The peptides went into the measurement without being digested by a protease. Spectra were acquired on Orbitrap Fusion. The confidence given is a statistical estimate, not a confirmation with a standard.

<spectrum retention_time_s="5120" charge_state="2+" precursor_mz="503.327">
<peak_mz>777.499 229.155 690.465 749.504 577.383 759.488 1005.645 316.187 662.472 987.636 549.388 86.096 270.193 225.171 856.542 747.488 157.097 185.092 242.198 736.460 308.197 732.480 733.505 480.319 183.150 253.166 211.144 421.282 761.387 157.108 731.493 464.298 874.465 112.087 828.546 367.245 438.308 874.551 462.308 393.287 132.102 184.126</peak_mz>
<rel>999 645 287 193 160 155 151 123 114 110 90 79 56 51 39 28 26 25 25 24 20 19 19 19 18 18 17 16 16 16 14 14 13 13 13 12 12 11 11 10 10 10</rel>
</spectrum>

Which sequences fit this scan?
RLPPLLSPL [high, 99%]

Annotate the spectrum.
imm(L/I) 86.096, imm(R-NH3) 112.087, y1 132.102, internal-SP-CO 157.097, internal-SP 185.092, y2-H2O 211.144, y2 229.155, a2 242.198, b2-NH3 253.166, b2 270.193, internal-LPP 308.197, y3 316.187, b3 367.245, internal-LPPL 421.282, b4 464.298, a5 549.388, b5 577.383, a6 662.472, b6 690.465, y7 736.460, a7 749.504, b7-H2O 759.488, b7 777.499, b8-H2O 856.542, b8 874.551, prec 1005.645